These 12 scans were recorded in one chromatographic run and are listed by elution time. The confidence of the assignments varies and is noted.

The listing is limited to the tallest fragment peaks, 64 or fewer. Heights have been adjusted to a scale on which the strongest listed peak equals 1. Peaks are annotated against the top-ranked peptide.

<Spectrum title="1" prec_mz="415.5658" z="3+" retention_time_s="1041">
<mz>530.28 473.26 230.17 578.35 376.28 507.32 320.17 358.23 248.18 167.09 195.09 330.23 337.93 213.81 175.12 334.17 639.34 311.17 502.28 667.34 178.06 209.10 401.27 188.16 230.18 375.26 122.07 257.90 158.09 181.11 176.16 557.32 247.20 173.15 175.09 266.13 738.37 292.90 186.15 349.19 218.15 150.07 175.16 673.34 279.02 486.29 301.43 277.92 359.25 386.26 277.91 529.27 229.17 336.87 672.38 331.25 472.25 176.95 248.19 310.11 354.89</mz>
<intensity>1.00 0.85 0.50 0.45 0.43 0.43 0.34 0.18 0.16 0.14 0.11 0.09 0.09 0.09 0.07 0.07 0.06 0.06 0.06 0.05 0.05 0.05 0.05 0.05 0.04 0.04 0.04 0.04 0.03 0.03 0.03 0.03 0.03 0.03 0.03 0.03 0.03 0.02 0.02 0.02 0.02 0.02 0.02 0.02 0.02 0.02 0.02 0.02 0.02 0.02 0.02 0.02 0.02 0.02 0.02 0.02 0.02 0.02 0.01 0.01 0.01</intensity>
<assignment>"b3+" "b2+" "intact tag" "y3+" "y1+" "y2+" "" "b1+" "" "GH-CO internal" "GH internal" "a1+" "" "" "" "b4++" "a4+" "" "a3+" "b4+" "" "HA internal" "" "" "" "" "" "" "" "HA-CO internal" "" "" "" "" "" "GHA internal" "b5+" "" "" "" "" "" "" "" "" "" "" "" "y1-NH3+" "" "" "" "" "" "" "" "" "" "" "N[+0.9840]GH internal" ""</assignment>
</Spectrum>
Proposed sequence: [+229.1629]-QN[+0.9840]GHAMK[+229.1629]
Probability correct: 99%
Molecular formula: C47[13C]8H91N13[15N]2O15S
Mass error: +0.5 ppm
Intensity explained: 73%
Bond coverage: 6 of 6
Protein: Serine/threonine-protein kinase PAK 5 (Pak5, Q8C015)
Position in protein: 168-174
Protein's organism: Mus musculus
Measured neutral mass: 1243.676 Da

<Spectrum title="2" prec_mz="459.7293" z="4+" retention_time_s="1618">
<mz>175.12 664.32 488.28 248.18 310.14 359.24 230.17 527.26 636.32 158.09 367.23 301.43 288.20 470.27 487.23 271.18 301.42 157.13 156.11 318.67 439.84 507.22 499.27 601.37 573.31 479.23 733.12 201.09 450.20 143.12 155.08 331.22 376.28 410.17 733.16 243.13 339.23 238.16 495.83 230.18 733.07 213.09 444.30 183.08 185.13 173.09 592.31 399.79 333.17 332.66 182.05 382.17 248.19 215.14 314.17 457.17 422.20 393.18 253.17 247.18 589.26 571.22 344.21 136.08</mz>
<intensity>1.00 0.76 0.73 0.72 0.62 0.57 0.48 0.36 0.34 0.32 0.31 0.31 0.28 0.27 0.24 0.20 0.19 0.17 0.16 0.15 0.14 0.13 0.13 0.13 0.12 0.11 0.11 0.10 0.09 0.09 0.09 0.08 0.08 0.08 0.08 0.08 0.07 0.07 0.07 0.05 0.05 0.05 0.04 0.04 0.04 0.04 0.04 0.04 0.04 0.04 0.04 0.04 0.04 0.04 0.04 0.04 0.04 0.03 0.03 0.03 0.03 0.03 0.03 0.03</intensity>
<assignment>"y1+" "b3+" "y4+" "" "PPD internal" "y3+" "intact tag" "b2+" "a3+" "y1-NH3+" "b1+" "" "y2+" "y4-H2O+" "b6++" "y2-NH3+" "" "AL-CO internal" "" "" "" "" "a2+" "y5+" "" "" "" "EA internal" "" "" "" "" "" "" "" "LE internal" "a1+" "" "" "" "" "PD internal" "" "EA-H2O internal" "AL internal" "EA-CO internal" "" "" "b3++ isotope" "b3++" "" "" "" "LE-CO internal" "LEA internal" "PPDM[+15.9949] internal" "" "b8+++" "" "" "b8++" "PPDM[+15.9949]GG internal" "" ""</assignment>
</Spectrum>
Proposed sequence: [+229.1629]-HC[+57.0215]HPPDM[+15.9949]GGLEALR picked at isotope +1
Probability correct: 98%
Molecular formula: C74[13C]4H124N23[15N]O23S2
Intensity explained: 69%
Bond coverage: 10 of 13
Protein: FLYWCH-type zinc finger-containing protein 1 (Flywch1, Q8CI03)
Position in protein: 546-559
Protein's organism: Mus musculus
Measured neutral mass: 1834.888 Da (M+1 peak)

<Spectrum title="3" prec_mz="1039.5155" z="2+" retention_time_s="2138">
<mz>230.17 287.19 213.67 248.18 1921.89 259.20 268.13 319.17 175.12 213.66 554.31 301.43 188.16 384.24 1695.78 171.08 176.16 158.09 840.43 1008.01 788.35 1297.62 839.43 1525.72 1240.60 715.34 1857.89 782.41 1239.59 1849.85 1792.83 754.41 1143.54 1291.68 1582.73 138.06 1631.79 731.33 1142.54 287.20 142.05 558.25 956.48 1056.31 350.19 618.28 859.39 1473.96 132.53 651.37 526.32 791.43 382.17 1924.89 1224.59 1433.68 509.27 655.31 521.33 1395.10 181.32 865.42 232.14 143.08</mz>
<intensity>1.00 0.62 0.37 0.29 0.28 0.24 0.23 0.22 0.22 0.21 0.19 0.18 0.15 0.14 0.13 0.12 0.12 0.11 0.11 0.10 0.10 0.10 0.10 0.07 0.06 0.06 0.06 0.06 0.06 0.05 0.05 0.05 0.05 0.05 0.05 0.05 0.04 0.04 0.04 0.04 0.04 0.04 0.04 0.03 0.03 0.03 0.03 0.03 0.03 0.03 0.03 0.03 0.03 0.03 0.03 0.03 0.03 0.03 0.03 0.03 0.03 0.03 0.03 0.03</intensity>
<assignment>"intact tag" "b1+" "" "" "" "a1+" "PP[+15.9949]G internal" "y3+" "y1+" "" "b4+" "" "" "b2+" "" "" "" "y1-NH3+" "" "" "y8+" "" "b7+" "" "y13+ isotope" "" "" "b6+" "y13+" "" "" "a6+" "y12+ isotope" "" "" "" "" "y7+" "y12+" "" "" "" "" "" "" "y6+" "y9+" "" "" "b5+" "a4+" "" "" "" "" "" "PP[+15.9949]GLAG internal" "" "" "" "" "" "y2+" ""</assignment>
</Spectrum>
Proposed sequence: [+229.1629]-GPP[+15.9949]GPMGPP[+15.9949]GLAGP[+15.9949]P[+15.9949]GESGR
Probability correct: 75%
Next best: another sequence or form (25%)
Measured neutral mass: 2077.016 Da

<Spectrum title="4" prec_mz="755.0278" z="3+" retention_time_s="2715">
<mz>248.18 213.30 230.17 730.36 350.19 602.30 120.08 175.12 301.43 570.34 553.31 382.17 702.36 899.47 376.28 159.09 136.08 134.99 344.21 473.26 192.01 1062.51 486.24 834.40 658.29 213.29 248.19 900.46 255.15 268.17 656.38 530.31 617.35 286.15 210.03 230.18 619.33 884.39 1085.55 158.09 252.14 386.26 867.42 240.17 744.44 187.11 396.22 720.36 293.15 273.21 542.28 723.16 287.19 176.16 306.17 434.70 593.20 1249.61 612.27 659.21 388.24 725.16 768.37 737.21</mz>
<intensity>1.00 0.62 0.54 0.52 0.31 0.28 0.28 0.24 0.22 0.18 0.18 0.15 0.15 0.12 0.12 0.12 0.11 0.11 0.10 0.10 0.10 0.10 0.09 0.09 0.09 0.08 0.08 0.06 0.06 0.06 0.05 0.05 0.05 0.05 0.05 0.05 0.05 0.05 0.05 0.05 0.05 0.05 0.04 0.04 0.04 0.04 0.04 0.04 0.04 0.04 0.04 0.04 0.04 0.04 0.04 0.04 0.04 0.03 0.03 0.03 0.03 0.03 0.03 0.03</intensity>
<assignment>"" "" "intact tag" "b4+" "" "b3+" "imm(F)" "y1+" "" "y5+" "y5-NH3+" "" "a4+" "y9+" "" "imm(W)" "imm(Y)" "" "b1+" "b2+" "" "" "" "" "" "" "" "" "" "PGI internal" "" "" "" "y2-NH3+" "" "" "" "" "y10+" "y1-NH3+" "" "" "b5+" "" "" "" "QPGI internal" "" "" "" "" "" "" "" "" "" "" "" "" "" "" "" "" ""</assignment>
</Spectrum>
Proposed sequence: [+229.1629]-NEEQHFYWGGSQPGIQR picked at isotope +1
Probability correct: 45%
Next best: [+229.1629]-NEEQHFYWGGSQ[+0.9840]PGIQR (20%); another sequence or form (35%)
Either deamidation, or the instrument picked a heavier isotope.
Measured neutral mass: 2262.062 Da (M+1 peak)

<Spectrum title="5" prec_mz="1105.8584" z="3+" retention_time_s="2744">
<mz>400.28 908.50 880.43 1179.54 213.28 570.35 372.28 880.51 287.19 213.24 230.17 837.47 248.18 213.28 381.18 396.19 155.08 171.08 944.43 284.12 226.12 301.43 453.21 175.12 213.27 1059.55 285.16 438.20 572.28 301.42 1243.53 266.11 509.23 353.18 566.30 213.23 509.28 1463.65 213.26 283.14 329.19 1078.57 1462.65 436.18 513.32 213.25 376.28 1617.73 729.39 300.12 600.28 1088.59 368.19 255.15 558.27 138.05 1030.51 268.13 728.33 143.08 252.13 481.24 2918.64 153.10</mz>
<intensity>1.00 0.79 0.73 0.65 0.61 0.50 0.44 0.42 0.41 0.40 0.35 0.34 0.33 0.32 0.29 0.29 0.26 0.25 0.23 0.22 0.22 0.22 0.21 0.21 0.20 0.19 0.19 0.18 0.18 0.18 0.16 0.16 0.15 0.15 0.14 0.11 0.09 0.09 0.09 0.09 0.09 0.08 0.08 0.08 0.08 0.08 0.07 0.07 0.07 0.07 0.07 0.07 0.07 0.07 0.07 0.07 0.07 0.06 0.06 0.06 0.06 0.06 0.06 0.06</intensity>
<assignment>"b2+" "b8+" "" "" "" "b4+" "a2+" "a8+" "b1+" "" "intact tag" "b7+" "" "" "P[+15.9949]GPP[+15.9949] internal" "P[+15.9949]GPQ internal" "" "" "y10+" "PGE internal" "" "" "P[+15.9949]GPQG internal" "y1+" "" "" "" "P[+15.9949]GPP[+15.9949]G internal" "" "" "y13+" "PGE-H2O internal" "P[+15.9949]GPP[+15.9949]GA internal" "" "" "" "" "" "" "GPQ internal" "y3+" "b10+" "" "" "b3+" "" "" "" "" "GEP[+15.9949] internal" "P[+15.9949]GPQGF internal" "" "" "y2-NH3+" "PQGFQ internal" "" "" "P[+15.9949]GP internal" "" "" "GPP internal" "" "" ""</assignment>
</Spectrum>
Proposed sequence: [+229.1629]-GLP[+15.9949]GPP[+15.9949]GAP[+15.9949]GPQGFQGPPGEP[+15.9949]GEP[+15.9949]GGSGP[+15.9949]MGPR
Probability correct: 30%
Next best: [+229.1629]-GLP[+15.9949]GP[+15.9949]PGAP[+15.9949]GPQGFQGPPGEP[+15.9949]GEP[+15.9949]GGSGPM[+15.9949]GPR (5%); another sequence or form (65%)
Positional isomers that this scan does not fully resolve.
Measured neutral mass: 3314.553 Da

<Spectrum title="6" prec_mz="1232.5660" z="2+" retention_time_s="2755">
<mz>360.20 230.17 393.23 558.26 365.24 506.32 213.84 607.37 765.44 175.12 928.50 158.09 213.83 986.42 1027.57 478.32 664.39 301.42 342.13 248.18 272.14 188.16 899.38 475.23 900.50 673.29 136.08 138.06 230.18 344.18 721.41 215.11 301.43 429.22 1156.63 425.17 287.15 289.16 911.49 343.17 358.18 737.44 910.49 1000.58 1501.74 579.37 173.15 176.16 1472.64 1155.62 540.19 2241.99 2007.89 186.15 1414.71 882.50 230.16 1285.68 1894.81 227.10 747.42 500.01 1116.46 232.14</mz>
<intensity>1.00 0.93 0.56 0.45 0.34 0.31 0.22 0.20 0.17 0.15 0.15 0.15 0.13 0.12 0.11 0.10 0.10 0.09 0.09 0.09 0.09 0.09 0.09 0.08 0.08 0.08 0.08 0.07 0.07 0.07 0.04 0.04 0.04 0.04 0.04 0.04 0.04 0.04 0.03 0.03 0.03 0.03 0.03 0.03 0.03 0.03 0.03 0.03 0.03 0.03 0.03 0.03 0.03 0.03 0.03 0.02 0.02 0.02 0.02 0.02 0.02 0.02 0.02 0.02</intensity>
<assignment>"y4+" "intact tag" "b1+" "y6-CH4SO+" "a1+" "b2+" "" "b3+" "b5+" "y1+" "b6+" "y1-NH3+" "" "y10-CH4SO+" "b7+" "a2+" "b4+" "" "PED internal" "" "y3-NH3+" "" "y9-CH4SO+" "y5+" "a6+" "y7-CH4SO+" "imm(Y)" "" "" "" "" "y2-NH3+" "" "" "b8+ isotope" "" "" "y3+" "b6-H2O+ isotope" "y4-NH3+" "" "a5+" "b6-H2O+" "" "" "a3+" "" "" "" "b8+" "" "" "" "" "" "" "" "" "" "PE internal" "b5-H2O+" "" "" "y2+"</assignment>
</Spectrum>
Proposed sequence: [+229.1629]-YLTGTYVQEESPEDM[+15.9949]DAGGR picked at isotope +1
Probability correct: 65%
Next best: [+229.1629]-YLTGTYVQEESP[+15.9949]EDMDAGGR picked at isotope +1 (30%)
Positional isomers that this scan does not fully resolve.
Protein: Arf-GAP with GTPase, ANK repeat and PH domain-containing protein 1 (Agap1, E9Q3K3)
Position in protein: 339-358
Protein's organism: Mus musculus
Measured neutral mass: 2463.117 Da (M+1 peak)

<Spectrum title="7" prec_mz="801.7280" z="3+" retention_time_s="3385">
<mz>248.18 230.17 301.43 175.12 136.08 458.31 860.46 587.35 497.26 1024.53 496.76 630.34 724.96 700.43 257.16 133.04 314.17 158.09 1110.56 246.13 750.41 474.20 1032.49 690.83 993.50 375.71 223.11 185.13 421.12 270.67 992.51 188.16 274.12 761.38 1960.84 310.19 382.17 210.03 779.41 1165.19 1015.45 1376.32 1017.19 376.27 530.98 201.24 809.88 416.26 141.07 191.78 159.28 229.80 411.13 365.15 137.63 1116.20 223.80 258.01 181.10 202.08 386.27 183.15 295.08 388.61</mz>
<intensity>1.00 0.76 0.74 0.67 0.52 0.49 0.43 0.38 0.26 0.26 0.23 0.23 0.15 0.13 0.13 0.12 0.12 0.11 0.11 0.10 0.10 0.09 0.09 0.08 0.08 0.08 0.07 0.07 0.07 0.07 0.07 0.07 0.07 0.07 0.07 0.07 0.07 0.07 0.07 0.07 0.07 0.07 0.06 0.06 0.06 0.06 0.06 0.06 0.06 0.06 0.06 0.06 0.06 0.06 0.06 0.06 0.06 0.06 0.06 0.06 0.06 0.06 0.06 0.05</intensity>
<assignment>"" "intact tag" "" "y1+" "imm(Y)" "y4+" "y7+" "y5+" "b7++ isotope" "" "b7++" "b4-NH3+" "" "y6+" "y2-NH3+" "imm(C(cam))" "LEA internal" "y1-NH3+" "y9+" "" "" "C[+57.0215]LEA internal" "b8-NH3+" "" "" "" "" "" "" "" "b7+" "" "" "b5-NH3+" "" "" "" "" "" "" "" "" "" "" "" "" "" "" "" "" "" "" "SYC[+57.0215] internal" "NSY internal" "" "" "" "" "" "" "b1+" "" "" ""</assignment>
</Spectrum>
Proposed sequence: [+229.1629]-RSSSMVDGENSYC[+57.0215]LEAIVR picked at isotope +1
Probability correct: 85%
Next best: another sequence or form (15%)
Molecular formula: C96[13C]4H165N28[15N]O35S2
Intensity explained: 52%
Bond coverage: 8 of 18
Protein: Unconventional myosin-Vb (Myo5b, P21271)
Position in protein: 1611-1629
Protein's organism: Mus musculus
Measured neutral mass: 2402.162 Da (M+1 peak)

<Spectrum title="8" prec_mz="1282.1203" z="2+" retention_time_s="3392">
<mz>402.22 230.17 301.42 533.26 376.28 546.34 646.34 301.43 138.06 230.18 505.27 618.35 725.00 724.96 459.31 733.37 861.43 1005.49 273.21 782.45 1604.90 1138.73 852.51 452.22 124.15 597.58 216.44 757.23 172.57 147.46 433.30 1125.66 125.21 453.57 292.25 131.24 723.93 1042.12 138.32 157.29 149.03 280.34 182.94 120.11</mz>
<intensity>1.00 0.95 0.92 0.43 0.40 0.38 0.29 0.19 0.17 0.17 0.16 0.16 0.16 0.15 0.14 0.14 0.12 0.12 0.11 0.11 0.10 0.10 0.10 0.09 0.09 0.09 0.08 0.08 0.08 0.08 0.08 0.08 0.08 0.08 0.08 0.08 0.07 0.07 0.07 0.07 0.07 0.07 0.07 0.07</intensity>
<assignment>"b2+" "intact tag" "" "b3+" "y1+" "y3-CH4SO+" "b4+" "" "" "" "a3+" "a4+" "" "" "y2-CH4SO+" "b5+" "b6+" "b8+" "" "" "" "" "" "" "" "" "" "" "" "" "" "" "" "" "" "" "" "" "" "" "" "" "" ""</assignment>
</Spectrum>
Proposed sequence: [+229.1629]-GDMISQSGLSN[+0.9840]STESLDSM[+15.9949]K[+229.1629] picked at isotope +1
Probability correct: 65%
Next best: [+229.1629]-GDMISQSGLSNSTESLDSM[+15.9949]K[+229.1629] picked at isotope +2 (10%); another sequence or form (25%)
Either deamidation, or the instrument picked a heavier isotope.
Measured neutral mass: 2562.226 Da (M+1 peak)

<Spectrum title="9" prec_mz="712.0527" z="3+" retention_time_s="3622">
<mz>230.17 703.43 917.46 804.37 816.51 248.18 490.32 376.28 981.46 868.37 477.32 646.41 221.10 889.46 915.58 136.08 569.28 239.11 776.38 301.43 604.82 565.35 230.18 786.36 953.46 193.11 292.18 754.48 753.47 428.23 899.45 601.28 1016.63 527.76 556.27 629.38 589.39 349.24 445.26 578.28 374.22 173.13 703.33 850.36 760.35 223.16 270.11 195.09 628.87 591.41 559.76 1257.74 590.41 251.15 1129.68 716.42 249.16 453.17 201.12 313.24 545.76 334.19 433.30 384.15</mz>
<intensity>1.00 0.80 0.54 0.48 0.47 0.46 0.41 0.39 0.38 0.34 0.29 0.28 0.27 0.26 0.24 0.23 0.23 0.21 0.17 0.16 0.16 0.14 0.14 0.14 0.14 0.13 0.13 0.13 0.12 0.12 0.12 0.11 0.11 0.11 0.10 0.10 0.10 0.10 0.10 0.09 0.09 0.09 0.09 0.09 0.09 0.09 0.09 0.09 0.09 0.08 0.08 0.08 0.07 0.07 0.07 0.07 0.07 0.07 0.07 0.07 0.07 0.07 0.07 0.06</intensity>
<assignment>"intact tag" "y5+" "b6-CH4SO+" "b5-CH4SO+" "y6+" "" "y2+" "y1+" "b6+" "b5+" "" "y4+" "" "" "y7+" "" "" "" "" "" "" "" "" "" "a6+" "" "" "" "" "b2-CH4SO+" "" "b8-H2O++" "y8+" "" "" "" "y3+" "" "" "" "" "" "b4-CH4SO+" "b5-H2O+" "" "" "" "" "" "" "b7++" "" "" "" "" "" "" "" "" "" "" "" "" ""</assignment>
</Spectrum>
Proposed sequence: [+229.1629]-M[+15.9949]DW[+31.9898]GTLHTVIGGVNK[+229.1629]
Probability correct: 85%
Next best: another sequence or form (15%)
Molecular formula: C88[13C]8H154N22[15N]2O28S
Mass error: +3.2 ppm
Intensity explained: 52%
Bond coverage: 10 of 14
Protein: Gap junction beta-6 protein (Gjb6, P70689)
Position in protein: 1-15
Protein's organism: Mus musculus
Measured neutral mass: 2133.136 Da

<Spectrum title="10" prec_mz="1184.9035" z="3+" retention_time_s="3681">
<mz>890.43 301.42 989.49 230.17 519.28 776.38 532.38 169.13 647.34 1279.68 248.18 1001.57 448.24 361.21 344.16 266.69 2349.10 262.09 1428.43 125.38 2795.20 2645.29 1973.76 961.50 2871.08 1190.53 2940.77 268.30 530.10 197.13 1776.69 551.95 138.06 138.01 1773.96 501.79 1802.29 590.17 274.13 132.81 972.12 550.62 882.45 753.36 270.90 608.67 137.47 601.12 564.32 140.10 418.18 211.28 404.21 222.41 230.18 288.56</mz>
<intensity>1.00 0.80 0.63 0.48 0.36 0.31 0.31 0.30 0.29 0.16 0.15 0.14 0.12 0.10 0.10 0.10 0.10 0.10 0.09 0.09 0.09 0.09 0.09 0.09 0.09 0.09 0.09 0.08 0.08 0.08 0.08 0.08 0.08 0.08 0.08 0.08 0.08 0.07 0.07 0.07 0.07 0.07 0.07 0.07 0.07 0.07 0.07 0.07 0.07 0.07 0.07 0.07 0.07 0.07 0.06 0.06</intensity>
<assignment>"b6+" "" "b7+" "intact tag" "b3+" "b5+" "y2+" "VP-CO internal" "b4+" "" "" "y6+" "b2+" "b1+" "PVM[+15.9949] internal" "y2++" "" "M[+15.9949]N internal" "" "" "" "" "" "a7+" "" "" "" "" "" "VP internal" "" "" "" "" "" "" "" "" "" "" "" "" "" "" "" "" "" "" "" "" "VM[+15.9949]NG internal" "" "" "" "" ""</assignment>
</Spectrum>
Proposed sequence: [+229.1629]-MSAQENVPVM[+15.9949]NGVAGPDSEDYN[+0.9840]PWADRK[+229.1629]
Probability correct: 50%
Next best: [+229.1629]-MSAQENVPVM[+15.9949]N[+0.9840]GVAGPDSEDYNPWADRK[+229.1629] (15%); [+229.1629]-MSAQENVPVM[+15.9949]NGVAGPDSEDYNPWADRK[+229.1629] picked at isotope +1 (10%); another sequence or form (25%)
Either deamidation, or the instrument picked a heavier isotope.
Measured neutral mass: 3551.689 Da

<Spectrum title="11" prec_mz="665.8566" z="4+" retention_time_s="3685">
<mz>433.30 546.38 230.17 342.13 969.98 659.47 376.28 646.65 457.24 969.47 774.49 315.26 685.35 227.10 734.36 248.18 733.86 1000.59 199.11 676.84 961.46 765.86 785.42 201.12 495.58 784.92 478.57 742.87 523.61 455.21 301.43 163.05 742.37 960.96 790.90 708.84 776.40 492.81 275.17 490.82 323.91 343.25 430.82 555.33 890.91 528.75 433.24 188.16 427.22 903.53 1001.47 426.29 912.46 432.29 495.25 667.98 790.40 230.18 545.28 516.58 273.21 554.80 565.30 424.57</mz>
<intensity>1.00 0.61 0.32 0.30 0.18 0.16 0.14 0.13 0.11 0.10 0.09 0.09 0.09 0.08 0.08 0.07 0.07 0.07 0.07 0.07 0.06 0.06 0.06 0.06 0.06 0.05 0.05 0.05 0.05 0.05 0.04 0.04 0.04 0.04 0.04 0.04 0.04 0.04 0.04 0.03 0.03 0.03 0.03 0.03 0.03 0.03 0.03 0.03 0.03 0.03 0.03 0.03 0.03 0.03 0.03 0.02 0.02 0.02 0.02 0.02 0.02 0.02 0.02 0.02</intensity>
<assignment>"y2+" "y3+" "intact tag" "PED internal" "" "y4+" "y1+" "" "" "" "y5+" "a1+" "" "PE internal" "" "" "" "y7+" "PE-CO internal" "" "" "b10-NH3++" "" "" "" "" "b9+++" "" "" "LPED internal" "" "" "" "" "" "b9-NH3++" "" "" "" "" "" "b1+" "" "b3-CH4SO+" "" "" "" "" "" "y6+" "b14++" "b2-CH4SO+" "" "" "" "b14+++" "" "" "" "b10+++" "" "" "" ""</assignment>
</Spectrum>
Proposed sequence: [+229.1629]-LM[+15.9949]ER[+0.9840]EERENNLPEDILGK[+229.1629]
Probability correct: 30%
Next best: [+229.1629]-LM[+15.9949]EREEREN[+0.9840]NLPEDILGK[+229.1629] (25%); [+229.1629]-LM[+15.9949]EREERENN[+0.9840]LPEDILGK[+229.1629] (25%); [+229.1629]-LM[+15.9949]EREER[+0.9840]ENNLPEDILGK[+229.1629] (5%)
Positional isomers that this scan does not fully resolve.
Protein: Disks large-associated protein 1 (Dlgap1, Q9D415)
Position in protein: 828-845
Protein's organism: Mus musculus
Measured neutral mass: 2659.397 Da

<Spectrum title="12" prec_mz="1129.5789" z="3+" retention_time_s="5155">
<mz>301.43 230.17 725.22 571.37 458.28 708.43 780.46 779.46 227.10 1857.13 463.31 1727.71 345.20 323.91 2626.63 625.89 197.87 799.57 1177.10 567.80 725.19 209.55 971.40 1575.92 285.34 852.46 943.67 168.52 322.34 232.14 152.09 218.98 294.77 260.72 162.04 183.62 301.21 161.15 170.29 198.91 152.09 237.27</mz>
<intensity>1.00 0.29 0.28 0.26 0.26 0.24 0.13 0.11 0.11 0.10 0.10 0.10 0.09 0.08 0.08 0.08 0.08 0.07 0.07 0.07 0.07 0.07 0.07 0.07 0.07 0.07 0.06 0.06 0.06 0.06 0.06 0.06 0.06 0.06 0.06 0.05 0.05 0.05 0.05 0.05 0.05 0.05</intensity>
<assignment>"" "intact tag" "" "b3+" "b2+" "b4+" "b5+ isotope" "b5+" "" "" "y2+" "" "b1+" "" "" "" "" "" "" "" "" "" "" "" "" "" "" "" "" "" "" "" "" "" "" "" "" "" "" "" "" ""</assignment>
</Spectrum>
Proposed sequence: [+229.1629]-DLLHAPEEGSFIFQNGEIVDHSEESK[+229.1629] picked at isotope +1
Probability correct: 80%
Next best: [+229.1629]-DLLHAPEEGSFIFQN[+0.9840]GEIVDHSEESK[+229.1629] (10%)
Either deamidation, or the instrument picked a heavier isotope.
Protein: RAS guanyl-releasing protein 1 (Rasgrp1, Q9Z1S3)
Position in protein: 621-646
Protein's organism: Mus musculus
Measured neutral mass: 3385.715 Da (M+1 peak)

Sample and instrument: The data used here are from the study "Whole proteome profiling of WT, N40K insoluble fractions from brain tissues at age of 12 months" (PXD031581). The biological source of the sample is Mus musculus. Sample details: run type: fraction series; material: hippocampus; time: 12 months of age; extract: RIPA-insoluble fraction (8 M urea, 2% SDS); tmt mix: wild type and N40K transgenic; fraction: 35. Proteins were cut into peptides with trypsin. Tandem mass spectra were obtained on Q Exactive HF by means of HCD fragmentation.